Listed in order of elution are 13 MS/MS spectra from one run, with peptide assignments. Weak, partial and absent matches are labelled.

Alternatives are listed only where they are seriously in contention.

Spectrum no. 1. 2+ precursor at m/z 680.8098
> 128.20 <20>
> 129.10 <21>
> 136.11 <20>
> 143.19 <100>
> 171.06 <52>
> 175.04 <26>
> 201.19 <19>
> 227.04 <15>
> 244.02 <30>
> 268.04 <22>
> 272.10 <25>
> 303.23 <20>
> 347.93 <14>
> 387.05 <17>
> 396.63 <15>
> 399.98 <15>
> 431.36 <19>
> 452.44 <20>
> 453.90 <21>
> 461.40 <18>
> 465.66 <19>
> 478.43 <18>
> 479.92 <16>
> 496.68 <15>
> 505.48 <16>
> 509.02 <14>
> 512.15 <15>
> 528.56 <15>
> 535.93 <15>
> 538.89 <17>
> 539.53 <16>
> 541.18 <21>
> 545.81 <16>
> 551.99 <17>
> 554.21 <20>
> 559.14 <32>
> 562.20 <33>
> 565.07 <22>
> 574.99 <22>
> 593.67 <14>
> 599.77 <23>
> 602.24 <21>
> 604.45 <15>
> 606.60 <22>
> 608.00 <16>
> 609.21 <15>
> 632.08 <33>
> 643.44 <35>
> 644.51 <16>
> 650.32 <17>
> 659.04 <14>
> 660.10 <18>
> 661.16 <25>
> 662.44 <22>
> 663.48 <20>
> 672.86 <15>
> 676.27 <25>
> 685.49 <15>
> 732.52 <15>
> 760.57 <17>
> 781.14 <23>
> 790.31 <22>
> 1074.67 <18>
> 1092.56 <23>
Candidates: {"AVTSNEVTASSS[Phospho]K": "65%", "AVTSNEVTASS[Phospho]SK": "30%", "AVTSNEVTAS[Phospho]SSK": "5%"}
Fragment matches (first sequence): 129.10 -> y1-H2O; 143.19 -> a2; 171.06 -> b2; 244.02 -> a3; 272.10 -> b3; 303.23 -> y3-H3PO4; 541.18 -> y5-H2O; 559.14 -> y5; 562.20 -> y6-H3PO4; 602.24 -> b6; 632.08 -> precursor-H3PO4 2+; 660.10 -> y6; 661.16 -> y7-H3PO4; 790.31 -> y8-H3PO4; 1092.56 -> y11-H3PO4

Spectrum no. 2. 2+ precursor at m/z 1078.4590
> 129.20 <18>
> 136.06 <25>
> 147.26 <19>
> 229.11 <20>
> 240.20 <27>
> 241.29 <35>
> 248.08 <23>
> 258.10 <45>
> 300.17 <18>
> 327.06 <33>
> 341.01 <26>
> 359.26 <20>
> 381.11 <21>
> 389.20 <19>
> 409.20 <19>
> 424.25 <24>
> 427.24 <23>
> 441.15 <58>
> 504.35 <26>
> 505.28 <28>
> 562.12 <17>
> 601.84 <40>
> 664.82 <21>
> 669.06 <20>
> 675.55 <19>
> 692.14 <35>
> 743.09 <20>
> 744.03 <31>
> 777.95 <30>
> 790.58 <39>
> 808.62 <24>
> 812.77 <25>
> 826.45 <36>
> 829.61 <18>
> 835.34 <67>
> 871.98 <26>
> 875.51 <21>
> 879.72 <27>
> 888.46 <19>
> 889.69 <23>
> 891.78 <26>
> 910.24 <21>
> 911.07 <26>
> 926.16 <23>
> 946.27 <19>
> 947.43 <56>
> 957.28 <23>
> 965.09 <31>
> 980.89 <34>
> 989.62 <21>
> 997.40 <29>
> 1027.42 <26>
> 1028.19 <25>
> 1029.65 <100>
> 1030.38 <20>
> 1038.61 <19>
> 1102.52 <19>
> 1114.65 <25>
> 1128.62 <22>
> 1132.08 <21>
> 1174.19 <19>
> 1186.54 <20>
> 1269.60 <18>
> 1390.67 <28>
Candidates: {"T[Phospho]RSNPHDSSPSYQDDLEK": "75%", "TRS[Phospho]NPHDSSPSYQDDLEK": "25%"}
Fragment matches (first sequence): 129.20 -> y1-H2O; 136.06 -> Y immonium; 147.26 -> y1; 240.20 -> b2-H3PO4; 258.10 -> y2-H2O; 327.06 -> b3-H3PO4; 389.20 -> y3; 441.15 -> b4-H3PO4; 504.35 -> y4; 692.14 -> y12 2+; 777.95 -> b14-H3PO4 2+; 790.58 -> b7-H3PO4; 835.34 -> b15-H3PO4 2+; 888.46 -> b7; 910.24 -> y7 or y16 2+; 947.43 -> a8; 957.28 -> b8-H2O; 997.40 -> y8; 1029.65 -> precursor-H3PO4 2+

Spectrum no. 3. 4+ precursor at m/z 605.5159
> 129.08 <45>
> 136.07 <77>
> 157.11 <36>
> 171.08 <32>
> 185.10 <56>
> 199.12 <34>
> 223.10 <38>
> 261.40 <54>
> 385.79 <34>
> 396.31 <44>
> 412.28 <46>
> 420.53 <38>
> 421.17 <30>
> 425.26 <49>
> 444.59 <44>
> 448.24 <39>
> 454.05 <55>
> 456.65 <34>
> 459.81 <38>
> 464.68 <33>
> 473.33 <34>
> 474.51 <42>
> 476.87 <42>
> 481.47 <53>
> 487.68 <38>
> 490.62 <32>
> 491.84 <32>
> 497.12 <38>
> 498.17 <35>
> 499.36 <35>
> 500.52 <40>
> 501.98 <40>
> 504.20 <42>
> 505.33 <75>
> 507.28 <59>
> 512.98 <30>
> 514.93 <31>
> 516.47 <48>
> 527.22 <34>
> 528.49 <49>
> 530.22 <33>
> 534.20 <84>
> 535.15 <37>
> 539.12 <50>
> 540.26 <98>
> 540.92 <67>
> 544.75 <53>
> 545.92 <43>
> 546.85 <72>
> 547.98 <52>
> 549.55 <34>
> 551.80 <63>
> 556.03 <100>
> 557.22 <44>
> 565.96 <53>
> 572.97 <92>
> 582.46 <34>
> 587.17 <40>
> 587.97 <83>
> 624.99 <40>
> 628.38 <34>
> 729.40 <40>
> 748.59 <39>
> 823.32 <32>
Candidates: {"TPSYSTSSHTIAS[Phospho]GGNYTEHNK": "50%", "TPSY[Phospho]STSSHTIASGGNYTEHNK": "10%", "TPS[Phospho]YSTSSHTIASGGNYTEHNK": "5%", "TPSYS[Phospho]TSSHTIASGGNYTEHNK": "5%"}
Fragment matches (first sequence): 136.07 -> Y immonium; 171.08 -> a2; 199.12 -> b2; 527.22 -> y4; 628.38 -> y5; 729.40 -> b14 2+

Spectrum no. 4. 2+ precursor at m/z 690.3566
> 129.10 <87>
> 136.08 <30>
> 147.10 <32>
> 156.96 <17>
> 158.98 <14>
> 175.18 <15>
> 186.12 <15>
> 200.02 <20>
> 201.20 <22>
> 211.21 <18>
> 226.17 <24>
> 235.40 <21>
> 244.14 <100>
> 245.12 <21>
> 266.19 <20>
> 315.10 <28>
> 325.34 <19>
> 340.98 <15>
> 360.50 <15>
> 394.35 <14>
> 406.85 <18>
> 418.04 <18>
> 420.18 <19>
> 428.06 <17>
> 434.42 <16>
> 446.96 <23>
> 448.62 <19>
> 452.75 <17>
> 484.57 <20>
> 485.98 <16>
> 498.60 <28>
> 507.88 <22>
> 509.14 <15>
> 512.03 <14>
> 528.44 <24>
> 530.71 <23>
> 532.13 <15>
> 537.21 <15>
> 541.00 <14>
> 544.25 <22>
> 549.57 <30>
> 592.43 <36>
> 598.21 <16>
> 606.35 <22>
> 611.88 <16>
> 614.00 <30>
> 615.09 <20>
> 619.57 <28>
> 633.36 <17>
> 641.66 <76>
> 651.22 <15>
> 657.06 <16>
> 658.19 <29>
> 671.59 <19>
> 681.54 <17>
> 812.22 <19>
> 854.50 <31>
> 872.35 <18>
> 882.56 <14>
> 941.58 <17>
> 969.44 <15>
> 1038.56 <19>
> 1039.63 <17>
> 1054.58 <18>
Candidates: {"KVLS[Phospho]SNGGEIAPK": "90%", "KVLSS[Phospho]NGGEIAPK": "10%"}
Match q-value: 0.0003
Fragment matches (first sequence): 129.10 -> y1-H2O; 147.10 -> y1; 200.02 -> a2; 211.21 -> b2-NH3; 226.17 -> y2-H2O; 244.14 -> y2; 315.10 -> y3; 340.98 -> b3; 428.06 -> y4; 614.00 -> y6; 641.66 -> precursor-H3PO4 2+; 681.54 -> precursor-H2O 2+; 854.50 -> b9-H3PO4; 872.35 -> y9; 1038.56 -> b11-H3PO4; 1054.58 -> y11-H3PO4

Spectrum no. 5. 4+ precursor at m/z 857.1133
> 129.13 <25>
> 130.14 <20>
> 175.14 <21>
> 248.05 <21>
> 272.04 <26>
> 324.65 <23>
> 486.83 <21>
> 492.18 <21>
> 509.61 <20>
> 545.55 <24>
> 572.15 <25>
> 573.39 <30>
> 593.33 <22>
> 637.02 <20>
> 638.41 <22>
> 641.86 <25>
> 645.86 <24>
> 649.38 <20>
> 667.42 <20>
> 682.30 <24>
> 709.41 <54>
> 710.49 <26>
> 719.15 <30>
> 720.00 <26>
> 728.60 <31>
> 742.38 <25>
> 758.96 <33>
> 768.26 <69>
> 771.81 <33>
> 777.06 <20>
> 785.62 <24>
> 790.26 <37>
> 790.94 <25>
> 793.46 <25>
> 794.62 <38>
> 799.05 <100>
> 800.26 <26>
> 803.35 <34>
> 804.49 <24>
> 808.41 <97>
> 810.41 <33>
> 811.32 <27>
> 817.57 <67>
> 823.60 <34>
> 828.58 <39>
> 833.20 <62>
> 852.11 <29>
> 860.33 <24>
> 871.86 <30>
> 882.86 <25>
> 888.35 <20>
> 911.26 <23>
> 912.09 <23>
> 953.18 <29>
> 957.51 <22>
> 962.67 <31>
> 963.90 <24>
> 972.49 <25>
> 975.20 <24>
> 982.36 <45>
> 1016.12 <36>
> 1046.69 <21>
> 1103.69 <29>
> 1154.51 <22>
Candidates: {"EDERSAGDDNLS[Phospho]GHS[Phospho]VPSSGSAQATTHQTAPR": "30%", "EDERSAGDDNLS[Phospho]GHSVPSSGS[Phospho]AQATTHQTAPR": "10%", "EDERSAGDDNLS[Phospho]GHSVPS[Phospho]SGSAQATTHQTAPR": "10%", "EDERSAGDDNLS[Phospho]GHSVPSS[Phospho]GSAQATTHQTAPR": "10%"}
Fragment matches (first sequence): 175.14 -> y1; 272.04 -> y2; 572.15 -> y5; 667.42 -> y19 3+; 709.41 -> y6; 710.49 -> y6 isotope; 793.46 -> y7-NH3; 799.05 -> y16 2+; 810.41 -> y7; 860.33 -> b8; 911.26 -> y8; 975.20 -> b9; 982.36 -> y9

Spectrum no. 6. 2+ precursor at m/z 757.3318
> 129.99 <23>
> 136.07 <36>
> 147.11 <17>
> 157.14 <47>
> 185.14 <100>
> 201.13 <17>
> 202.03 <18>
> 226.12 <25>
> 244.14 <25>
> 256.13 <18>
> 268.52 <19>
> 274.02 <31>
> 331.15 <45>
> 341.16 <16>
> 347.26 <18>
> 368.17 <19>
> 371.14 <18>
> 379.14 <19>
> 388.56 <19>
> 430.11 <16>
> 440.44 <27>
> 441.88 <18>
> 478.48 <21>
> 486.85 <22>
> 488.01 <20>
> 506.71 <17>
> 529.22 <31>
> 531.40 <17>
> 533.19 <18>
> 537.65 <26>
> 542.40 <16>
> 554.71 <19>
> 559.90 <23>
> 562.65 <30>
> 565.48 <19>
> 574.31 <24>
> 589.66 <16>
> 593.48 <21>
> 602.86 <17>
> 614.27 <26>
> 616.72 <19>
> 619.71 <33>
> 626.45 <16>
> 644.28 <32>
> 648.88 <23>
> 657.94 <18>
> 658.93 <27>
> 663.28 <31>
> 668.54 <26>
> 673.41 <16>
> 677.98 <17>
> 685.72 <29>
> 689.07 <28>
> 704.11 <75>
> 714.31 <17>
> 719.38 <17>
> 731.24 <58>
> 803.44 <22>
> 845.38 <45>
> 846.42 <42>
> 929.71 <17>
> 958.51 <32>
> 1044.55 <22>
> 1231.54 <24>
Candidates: {"IAASDINSDS[Phospho]EPSK": "90%", "IAASDINS[Phospho]DSEPSK": "10%"}
Fragment matches (first sequence): 147.11 -> y1; 157.14 -> a2; 185.14 -> b2; 256.13 -> b3; 331.15 -> y3; 430.11 -> a5; 644.28 -> y6-H3PO4; 731.24 -> y7-H3PO4; 845.38 -> y8-H3PO4; 958.51 -> y9-H3PO4; 1231.54 -> y12-H3PO4

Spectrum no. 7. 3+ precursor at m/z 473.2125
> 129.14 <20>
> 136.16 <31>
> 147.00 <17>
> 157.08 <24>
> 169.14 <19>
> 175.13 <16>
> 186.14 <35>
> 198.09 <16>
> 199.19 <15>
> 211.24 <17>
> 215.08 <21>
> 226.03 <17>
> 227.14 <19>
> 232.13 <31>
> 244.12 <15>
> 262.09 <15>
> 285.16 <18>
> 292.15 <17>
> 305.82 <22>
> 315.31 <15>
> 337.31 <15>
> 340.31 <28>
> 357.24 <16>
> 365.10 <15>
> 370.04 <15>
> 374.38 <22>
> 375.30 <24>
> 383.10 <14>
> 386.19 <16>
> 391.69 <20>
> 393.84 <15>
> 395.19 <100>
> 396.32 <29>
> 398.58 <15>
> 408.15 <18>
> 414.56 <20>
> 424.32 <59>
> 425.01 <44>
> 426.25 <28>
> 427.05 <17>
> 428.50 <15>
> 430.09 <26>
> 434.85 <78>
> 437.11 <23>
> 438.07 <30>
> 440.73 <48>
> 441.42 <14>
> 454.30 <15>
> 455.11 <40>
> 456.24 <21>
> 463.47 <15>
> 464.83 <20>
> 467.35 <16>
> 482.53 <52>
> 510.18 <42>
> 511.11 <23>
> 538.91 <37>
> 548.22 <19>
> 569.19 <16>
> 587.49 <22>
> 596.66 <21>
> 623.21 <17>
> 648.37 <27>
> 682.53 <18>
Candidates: {"QDLDRS[Phospho]IDYGR": "99%"}
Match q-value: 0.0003
Fragment matches: 136.16 -> Y immonium; 175.13 -> y1; 226.03 -> b2-H2O; 232.13 -> y2; 244.12 -> b2; 357.24 -> b3; 395.19 -> y3; 396.32 -> y3 isotope; 440.73 -> precursor-H3PO4 3+; 455.11 -> b7 2+ or b4-NH3; 467.35 -> precursor-H2O 3+; 510.18 -> y4; 538.91 -> y9-H3PO4 2+; 623.21 -> y5

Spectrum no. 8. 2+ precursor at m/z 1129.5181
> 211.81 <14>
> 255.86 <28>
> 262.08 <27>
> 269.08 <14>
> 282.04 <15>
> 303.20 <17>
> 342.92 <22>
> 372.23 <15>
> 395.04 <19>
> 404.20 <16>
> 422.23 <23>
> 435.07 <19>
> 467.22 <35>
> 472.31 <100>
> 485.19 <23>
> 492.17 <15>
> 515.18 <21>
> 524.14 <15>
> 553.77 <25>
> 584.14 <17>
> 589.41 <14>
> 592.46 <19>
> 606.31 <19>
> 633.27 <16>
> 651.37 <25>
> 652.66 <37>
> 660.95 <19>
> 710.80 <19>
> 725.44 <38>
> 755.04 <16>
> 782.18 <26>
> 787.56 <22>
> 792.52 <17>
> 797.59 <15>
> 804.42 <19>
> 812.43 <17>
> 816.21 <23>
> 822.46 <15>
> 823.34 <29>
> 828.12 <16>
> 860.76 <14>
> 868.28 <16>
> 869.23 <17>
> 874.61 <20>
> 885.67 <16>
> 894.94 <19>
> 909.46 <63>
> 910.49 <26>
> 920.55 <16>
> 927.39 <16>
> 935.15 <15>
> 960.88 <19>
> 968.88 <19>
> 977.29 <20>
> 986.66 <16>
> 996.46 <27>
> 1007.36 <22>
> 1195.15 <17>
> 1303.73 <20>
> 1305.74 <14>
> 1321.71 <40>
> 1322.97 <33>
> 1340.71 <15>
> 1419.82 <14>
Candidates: {"TSPSPTGPNPNNSPSPSS[Phospho]PISR": "80%", "TSPSPTGPNPNNSPSPS[Phospho]SPISR": "10%", "TSPSPTGPNPNNSPS[Phospho]PSSPISR": "10%"}
Fragment matches (first sequence): 262.08 -> y2; 472.31 -> y4; 725.44 -> b8 or y7-H3PO4; 812.43 -> y8-H3PO4; 816.21 -> y15 2+; 822.46 -> b9-NH3; 823.34 -> y7; 894.94 -> y17 2+ or y18-H3PO4 2+; 909.46 -> y9-H3PO4; 996.46 -> y10-H3PO4; 1007.36 -> y9; 1321.71 -> y13-H3PO4; 1322.97 -> y12; 1419.82 -> y13

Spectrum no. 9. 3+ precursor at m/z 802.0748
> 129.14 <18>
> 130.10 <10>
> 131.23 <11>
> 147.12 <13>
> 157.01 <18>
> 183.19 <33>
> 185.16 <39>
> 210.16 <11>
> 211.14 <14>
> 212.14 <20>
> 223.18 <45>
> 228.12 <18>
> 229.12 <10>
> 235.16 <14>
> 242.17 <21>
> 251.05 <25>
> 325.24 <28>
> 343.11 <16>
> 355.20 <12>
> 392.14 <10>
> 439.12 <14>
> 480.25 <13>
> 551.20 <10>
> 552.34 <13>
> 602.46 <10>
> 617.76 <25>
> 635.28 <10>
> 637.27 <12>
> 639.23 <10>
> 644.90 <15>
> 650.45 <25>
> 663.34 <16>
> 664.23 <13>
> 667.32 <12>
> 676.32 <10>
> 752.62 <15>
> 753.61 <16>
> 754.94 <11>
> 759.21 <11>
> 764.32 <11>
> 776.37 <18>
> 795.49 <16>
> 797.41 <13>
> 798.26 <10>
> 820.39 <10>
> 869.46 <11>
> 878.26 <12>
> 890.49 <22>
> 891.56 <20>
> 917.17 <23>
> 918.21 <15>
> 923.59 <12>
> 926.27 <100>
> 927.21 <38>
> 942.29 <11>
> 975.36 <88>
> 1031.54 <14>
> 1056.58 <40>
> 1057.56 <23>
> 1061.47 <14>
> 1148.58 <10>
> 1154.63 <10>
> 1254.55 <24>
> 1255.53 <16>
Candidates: {"GTSPIPNLNIDKPS[Phospho]PSASSASKR": "85%"}
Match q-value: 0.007
Fragment matches: 228.12 -> b3-H2O; 343.11 -> b4; 635.28 -> y6; 667.32 -> b7; 776.37 -> y8-NH3; 797.41 -> b15-H2O 2+; 869.46 -> y16 2+; 890.49 -> y9; 923.59 -> b19-H3PO4 2+; 926.27 -> y17 2+ or y18-H3PO4 2+; 975.36 -> y18 2+; 1031.54 -> y19 2+; 1056.58 -> y11-H3PO4; 1154.63 -> y11

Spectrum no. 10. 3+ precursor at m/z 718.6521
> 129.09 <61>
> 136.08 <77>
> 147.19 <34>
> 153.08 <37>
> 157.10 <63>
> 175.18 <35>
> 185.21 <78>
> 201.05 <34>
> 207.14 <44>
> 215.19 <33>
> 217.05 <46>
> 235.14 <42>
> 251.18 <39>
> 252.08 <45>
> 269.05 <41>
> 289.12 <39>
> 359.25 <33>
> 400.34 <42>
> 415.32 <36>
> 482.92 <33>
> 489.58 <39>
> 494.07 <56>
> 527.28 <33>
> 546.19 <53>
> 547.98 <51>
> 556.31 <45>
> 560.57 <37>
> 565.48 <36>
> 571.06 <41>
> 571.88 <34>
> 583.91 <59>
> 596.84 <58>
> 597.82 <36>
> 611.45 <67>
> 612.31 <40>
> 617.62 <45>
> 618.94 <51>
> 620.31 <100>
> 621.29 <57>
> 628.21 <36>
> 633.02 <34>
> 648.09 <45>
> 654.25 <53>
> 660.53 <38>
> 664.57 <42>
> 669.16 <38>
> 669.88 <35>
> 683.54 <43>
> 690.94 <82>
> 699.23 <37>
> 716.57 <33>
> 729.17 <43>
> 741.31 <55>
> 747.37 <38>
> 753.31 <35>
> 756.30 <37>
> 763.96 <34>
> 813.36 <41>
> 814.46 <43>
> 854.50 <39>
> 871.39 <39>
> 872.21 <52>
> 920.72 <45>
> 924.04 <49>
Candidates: {"S[Phospho]M[Oxidation]VDDIYNHETASTPHIK": "98%"}
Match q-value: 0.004
Fragment matches: 136.08 -> Y immonium; 147.19 -> y1; 753.31 -> y7; 813.36 -> y14 2+; 854.50 -> y8; 920.72 -> y16 2+

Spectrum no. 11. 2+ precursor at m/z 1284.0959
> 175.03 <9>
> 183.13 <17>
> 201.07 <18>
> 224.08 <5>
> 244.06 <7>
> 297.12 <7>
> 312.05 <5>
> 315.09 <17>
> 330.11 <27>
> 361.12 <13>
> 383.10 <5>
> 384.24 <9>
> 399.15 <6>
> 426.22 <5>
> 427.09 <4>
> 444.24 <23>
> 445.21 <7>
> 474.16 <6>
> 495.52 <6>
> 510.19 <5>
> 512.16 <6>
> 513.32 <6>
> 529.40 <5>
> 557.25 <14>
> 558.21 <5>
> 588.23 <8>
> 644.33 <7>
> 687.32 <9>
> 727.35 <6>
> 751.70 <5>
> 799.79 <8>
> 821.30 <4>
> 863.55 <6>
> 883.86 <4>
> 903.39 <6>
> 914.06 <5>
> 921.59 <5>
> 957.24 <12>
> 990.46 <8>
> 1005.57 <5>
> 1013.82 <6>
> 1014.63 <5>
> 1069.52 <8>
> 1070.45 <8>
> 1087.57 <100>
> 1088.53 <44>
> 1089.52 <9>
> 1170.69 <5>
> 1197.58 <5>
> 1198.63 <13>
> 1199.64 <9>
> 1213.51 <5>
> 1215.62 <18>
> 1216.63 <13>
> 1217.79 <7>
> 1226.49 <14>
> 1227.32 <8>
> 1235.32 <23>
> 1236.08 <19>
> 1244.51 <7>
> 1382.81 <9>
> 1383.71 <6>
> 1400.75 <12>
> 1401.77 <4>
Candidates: {"[Acetyl]-SAENISTGS[Phospho]PTGKQPSSEVNLGER": "70%", "[Acetyl]-SAENIST[Phospho]GSPTGKQPSSEVNLGER": "20%", "[Acetyl]-SAENISTGSPT[Phospho]GKQPSSEVNLGER": "5%"}
Fragment matches (first sequence): 175.03 -> y1; 183.13 -> b2-H2O; 201.07 -> b2; 312.05 -> b3-H2O; 330.11 -> b3; 361.12 -> y3; 426.22 -> b4-H2O; 444.24 -> b4; 445.21 -> b4 isotope; 474.16 -> y4; 529.40 -> a5; 557.25 -> b5; 558.21 -> b5 isotope; 588.23 -> y5; 644.33 -> b6; 687.32 -> y6; 727.35 -> b7-H2O; 799.79 -> y15 2+; 903.39 -> y8; 957.24 -> y19-H3PO4 2+; 990.46 -> y9; 1069.52 -> b11-H3PO4 or y10-H2O; 1087.57 -> y10; 1088.53 -> y10 isotope; 1170.69 -> y23-H3PO4 2+; 1197.58 -> y11-H2O; 1198.63 -> y11-NH3; 1199.64 -> y11-NH3 isotope; 1215.62 -> y11; 1216.63 -> y11 isotope; 1235.32 -> precursor-H3PO4 2+; 1400.75 -> y13; 1401.77 -> y13 isotope

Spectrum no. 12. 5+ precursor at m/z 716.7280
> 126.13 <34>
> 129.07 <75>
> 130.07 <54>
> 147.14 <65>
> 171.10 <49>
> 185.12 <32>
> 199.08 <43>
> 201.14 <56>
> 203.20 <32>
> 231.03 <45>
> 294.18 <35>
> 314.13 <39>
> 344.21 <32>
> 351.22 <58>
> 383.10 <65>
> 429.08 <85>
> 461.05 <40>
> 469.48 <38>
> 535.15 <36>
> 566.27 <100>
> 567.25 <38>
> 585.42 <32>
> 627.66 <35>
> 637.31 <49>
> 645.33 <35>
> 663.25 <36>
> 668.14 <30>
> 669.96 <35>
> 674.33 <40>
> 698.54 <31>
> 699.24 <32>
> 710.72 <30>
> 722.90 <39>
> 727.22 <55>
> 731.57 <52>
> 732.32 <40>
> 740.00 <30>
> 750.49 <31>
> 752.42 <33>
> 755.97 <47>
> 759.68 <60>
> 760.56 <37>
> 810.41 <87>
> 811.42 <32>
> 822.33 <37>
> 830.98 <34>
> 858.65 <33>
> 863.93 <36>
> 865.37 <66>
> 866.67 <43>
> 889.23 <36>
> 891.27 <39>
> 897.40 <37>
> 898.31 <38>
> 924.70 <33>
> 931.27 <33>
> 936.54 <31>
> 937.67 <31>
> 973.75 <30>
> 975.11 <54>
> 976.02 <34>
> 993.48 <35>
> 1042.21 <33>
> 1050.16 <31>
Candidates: {"ES[Phospho]DDLDDVSLNHDERRPSSGEAHQFQALGFK": "60%", "ESDDLDDVS[Phospho]LNHDERRPSSGEAHQFQALGFK": "15%", "ESDDLDDVSLNHDERRPSS[Phospho]GEAHQFQALGFK": "5%", "ESDDLDDVSLNHDERRPS[Phospho]SGEAHQFQALGFK": "5%"}
Fragment matches (first sequence): 147.14 -> y1; 199.08 -> b2-H3PO4; 294.18 -> y2; 314.13 -> b3-H3PO4; 351.22 -> y3; 535.15 -> y5; 663.25 -> y6; 810.41 -> y7; 811.42 -> y7 isotope

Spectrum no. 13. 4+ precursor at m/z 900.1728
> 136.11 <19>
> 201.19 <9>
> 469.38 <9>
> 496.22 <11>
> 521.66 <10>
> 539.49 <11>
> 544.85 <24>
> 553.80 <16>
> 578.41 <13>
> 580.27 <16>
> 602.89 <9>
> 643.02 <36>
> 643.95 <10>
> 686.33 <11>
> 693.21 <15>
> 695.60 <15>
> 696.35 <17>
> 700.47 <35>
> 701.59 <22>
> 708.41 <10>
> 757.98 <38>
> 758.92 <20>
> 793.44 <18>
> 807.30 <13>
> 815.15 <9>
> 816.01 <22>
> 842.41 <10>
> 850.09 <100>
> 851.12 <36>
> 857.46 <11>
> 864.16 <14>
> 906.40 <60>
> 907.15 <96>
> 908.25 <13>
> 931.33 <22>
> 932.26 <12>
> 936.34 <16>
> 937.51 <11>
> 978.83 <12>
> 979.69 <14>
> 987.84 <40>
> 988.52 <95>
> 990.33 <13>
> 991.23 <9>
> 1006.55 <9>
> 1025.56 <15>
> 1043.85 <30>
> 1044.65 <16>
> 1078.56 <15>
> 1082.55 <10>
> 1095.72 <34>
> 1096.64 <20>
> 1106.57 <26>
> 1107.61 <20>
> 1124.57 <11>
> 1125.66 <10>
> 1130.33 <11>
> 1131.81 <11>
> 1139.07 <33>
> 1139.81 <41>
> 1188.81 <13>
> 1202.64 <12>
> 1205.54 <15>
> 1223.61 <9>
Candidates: {"VNNDHINESTVSSQYLS[Phospho]DDDELSLRPATERI": "99%"}
Fragment matches: 136.11 -> Y immonium; 578.41 -> y10 2+; 580.27 -> b5; 643.02 -> y11 2+; 686.33 -> y6; 693.21 -> b6; 700.47 -> y12 2+; 757.98 -> y13 2+; 807.30 -> b7; 842.41 -> y7; 850.09 -> y15-H3PO4 2+; 906.40 -> y16-H3PO4 2+; 931.33 -> y24 3+; 936.34 -> b8; 937.51 -> b8 isotope; 1025.56 -> y9-NH3; 1095.72 -> y19-H3PO4 2+; 1106.57 -> b10-H2O; 1107.61 -> b10-H2O isotope; 1124.57 -> b10; 1139.07 -> y20-H3PO4 2+; 1205.54 -> b11-H2O; 1223.61 -> b11

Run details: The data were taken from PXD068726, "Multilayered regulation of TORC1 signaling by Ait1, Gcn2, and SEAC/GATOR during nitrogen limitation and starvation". Species of origin: Saccharomyces cerevisiae. The proteins underwent trypsin digestion. Instrument for these spectra: Orbitrap Fusion Lumos. Fragment masses are of low resolution, good to about 0.5 m/z.